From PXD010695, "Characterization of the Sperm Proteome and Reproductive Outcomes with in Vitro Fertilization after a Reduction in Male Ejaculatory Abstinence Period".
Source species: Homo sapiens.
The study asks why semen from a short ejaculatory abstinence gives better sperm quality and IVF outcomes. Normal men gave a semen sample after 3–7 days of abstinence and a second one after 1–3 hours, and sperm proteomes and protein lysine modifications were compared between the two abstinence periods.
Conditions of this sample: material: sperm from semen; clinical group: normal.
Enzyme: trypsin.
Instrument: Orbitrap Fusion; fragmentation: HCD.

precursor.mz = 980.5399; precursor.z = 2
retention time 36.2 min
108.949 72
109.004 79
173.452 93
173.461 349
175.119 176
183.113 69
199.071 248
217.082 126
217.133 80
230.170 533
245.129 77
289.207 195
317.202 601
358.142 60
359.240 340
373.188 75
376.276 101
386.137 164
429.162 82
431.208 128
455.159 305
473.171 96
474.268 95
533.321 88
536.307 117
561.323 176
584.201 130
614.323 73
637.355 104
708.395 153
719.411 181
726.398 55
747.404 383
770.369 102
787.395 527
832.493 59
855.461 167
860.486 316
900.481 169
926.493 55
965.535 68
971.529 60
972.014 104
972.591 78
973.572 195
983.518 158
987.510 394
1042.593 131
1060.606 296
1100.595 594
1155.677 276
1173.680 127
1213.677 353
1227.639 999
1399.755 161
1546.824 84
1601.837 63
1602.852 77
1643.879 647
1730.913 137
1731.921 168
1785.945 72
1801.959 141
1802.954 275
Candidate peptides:
  (tmt)-SPFWILSIPSEDIAR, probability 0.99
Formula: C89[13C]4H143N20[15N]O25
Calculated monoisotopic mass: 1959.0669 Da
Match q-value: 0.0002
Measured neutral mass: 1959.065 Da
Order not fixed by the main ion series: P9-E11, I13-A14
Fragment assignments: 175.119 [y1], 199.071 [int. SE-18], 217.082 [int. SE], 217.133 [int. PF-28], 230.170 [whole tag], 245.129 [int. PF], 289.207 [a1], 317.202 [b1], 359.240 [y3], 429.162 [int. PSED], 431.208 [int. PFW], 474.268 [y4], 561.323 [b3], 719.411 [a4], 747.404 [b4], 770.369 [y7-17], 787.395 [y7], 832.493 [a5], 860.486 [b5], 900.481 [y8], 971.529 [prec-18(2+)], 973.572 [b6], 987.510 [y9], 1042.593 [b7-18], 1060.606 [b7], 1100.595 [y10], 1155.677 [b8-18], 1173.680 [b8], 1213.677 [y11], 1399.755 [y12], 1546.824 [y13], 1601.837 [b12], 1602.852 [b12 isotope], 1643.879 [y14]